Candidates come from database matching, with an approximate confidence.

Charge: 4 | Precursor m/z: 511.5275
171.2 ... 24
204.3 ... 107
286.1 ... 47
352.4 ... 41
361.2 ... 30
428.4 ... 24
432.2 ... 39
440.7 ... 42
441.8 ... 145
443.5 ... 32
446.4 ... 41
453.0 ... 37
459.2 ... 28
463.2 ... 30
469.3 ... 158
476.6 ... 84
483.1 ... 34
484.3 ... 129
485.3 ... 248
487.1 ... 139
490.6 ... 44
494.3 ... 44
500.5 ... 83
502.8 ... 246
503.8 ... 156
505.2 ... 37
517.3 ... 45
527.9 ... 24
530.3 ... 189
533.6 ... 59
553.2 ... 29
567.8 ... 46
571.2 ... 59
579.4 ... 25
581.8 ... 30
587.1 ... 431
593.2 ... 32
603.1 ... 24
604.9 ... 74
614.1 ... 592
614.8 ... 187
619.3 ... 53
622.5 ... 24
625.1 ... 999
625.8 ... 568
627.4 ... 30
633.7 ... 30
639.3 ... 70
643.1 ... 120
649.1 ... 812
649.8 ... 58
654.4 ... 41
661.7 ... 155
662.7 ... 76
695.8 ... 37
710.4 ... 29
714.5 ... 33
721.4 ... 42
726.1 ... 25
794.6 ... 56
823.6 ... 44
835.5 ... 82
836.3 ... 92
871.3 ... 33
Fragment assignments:
y2: 204.3
y5: 517.3
y6: 654.4
y9++: 484.3
y12++: 661.7
y12+++: 441.8
y13++: 726.1
y14++: 794.6
y17+++: 625.1
y18+++: 649.1
b2: 171.2
b3: 286.1
b6: 593.2
b7: 721.4
y8-H2O: 836.3
y16+++ or b11-NH3++: 587.1
Likeliest peptide: VADGIHKPEELISHALEGK
Conf.: confident, 99%
Elemental formula: C90H147N25O29
Precursor mass error: +0.6 ppm
Intensity explained: 43%
Cleavages seen: 10 of 18
Source protein: Fructose-specific PTS transporter subunit EIIC (B2M23_13045, A0AAC9W3Z9)
Residues: 274-292

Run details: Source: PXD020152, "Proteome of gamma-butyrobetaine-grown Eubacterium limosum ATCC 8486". The sample was taken from Eubacterium limosum. Experimental condition: strain: ATCC 8486; genome: CP019962.1; material: cells; treatment: gamma-butyrobetaine as growth substrate; dose: 50 mM; medium: defined anaerobic low salt medium. Protein cleavage by trypsin. Note that the instrument was Orbitrap Fusion. The fragment scans are low resolution (about ±0.5 m/z).